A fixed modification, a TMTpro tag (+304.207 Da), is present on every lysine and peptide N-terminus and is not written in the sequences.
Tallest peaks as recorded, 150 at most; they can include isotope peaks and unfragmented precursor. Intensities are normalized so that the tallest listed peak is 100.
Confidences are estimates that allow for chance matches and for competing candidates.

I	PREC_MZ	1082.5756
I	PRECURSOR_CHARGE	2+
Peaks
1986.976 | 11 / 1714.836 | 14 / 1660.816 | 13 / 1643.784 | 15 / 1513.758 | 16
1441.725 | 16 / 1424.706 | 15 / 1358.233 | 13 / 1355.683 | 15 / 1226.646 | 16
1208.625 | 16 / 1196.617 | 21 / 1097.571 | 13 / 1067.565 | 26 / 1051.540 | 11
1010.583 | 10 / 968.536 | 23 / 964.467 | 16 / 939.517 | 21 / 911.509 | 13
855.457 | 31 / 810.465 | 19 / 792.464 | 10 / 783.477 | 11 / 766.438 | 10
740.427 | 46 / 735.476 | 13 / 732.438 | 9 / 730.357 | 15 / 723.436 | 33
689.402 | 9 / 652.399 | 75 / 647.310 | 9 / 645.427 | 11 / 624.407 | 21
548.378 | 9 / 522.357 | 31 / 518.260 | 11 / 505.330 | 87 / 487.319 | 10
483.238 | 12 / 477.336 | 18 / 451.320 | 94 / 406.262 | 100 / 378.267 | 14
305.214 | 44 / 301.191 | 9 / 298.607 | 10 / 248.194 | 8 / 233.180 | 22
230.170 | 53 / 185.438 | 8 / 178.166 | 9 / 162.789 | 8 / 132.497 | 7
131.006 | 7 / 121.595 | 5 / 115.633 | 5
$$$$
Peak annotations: 406.262 -> b1, 451.320 -> y1, 505.330 -> b2, 652.399 -> b3, 740.427 -> y3, 305.214 -> cleaved tag, 723.436 -> b4, 855.457 -> y4, 522.357 -> y2, 1067.565 -> b7, 968.536 -> y5, 624.407 -> a3, 1196.617 -> b8, 939.517 -> b6, 810.465 -> b5, 477.336 -> a2, 1441.725 -> y9, 1208.625 -> y7-NH3, 1424.706 -> b10, 378.267 -> a1, 911.509 -> a6, 1097.571 -> y6, 792.464 -> b5-H2O, 487.319 -> b2-H2O
Ranking:
  TVFASEQELDW(diox)AK - 90%
Modifications: dioxidation on W11 | Molecular formula: C85[13C]14H152N18[15N]4O31 | Theoretical neutral mass: 2163.1345 Da | Error: +1.0 ppm | Intensity explained: 65% | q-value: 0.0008

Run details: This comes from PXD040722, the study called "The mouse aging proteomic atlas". Derived from Mus musculus. Cleaved with trypsin. For these measurements the instrument was Orbitrap Fusion Lumos.